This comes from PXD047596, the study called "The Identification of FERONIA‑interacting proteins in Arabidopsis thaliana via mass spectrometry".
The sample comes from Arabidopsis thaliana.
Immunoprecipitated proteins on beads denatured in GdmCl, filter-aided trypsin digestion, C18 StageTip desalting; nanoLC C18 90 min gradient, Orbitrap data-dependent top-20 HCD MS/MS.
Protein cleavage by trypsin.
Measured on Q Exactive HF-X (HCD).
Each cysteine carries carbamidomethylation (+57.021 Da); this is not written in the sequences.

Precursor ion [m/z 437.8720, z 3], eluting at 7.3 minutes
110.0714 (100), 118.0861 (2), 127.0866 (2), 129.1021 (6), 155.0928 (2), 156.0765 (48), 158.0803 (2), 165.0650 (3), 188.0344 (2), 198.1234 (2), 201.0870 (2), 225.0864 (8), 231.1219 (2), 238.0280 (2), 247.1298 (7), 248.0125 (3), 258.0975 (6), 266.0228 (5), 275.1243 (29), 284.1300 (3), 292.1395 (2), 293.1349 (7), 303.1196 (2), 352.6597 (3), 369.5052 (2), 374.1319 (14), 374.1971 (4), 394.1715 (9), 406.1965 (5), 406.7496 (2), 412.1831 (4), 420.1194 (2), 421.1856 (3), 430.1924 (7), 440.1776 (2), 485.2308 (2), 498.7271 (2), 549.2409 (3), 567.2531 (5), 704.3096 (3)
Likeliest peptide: HHHHHHNNNK, likely
Precursor neutral mass: 1310.594 Da
Fragment ions:
110.0714 100 immonium H
118.0861 2 unknown
127.0866 2 unknown
129.1021 6 y1-H2O
155.0928 2 unknown
156.0765 48 unknown
158.0803 2 unknown
165.0650 3 unknown
188.0344 2 unknown
198.1234 2 unknown
201.0870 2 unknown
225.0864 8 unknown
231.1219 2 unknown
238.0280 2 unknown
247.1298 7 a2
248.0125 3 unknown
258.0975 6 unknown
266.0228 5 unknown
275.1243 29 b2
284.1300 3 unknown
292.1395 2 unknown
293.1349 7 unknown
303.1196 2 unknown
352.6597 3 unknown
369.5052 2 unknown
374.1319 14 unknown
374.1971 4 unknown
394.1715 9 b3-H2O
406.1965 5 unknown
406.7496 2 unknown
412.1831 4 b3
420.1194 2 unknown
421.1856 3 unknown
430.1924 7 unknown
440.1776 2 unknown
485.2308 2 unknown
498.7271 2 unknown
549.2409 3 b4
567.2531 5 unknown
704.3096 3 unknown